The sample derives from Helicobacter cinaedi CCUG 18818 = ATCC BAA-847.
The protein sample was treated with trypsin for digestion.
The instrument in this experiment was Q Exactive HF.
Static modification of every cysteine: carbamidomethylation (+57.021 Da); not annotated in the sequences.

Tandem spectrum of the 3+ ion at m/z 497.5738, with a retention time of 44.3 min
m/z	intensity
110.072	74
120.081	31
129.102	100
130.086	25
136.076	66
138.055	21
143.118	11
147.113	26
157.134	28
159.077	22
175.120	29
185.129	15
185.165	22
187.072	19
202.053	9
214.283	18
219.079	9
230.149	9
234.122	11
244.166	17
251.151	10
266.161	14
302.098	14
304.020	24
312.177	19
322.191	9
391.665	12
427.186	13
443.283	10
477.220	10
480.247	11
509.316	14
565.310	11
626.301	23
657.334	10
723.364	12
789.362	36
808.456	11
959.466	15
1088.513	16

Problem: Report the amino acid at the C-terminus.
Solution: Arginine [R].

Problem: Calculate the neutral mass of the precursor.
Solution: Mass (neutral) 1489.700 Da, computed as (m/z − 1.00728) × 3.

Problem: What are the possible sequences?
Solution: LAAM(+15.99)EGIYQGEHR [almost certain]

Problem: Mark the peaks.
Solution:
y1 175.12
y2 312.18
y5 626.30
y6 789.36
y8 959.47
y8^2 480.25
y9 1088.51
b2 185.13
a2 157.13
Imm-H 110.07
Imm-Y 136.08

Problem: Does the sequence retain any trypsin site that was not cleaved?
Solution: Count: 0.